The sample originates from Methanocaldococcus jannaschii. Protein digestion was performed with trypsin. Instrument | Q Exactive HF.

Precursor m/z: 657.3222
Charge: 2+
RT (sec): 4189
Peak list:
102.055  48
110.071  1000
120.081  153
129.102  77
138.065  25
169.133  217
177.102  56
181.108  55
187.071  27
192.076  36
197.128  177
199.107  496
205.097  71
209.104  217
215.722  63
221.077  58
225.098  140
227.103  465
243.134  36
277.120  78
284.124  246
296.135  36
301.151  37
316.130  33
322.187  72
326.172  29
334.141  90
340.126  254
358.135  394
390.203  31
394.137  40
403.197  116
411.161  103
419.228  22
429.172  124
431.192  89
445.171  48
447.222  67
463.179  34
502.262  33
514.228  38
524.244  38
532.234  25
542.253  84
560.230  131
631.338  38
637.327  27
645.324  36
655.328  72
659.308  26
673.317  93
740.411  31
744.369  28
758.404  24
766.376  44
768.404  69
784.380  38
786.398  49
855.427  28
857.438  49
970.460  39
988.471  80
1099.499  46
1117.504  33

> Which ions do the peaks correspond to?
* 221.077 = y2 +SD
* 358.135 = y3 +H
* 429.172 = y4 +A
* 542.253 = y5 +L
* 784.380 = y7 +EI
* 988.471 = y9 +GF
* 1117.504 = y10 +E
* 197.128 = b2 +VP
* 326.172 = b3 +E
* 659.308 = b6 +GFE
* 340.126 = y3-H2O
* 411.161 = y4-H2O
* 524.244 = y5-H2O
* 637.327 = y6-H2O
* 766.376 = y7-H2O
* 970.460 = y9-H2O
* 1099.499 = y10-H2O
* 169.133 = a2
* 177.102 = internal GF-CO
* 181.108 = internal AH-CO
* 187.071 = internal EG
* 199.107 = internal PE-CO
* 205.097 = internal GF
* 209.104 = internal AH
* 225.098 = internal HS
* 227.103 = internal PE
* 243.134 = internal EI
* 277.120 = internal FE
* 284.124 = internal PEG
* 296.135 = internal AHS
* 316.130 = internal EGF-H2O
* 322.187 = internal LAH
* 334.141 = internal EGF
* 390.203 = internal FEI
* 431.192 = internal PEGF
* 447.222 = internal GFEI
* 463.179 = internal EGFE
* 560.230 = internal PEGFE
* 673.317 = internal PEGFEI
* 102.055 = imm E
* 110.071 = imm H
* 120.081 = imm F

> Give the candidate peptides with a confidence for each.
VPEGFEILAHSD
Confidence: 99%

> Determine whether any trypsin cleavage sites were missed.
No.

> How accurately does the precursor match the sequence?
From the calculated m/z, 657.3222, an error of -0.1 ppm follows.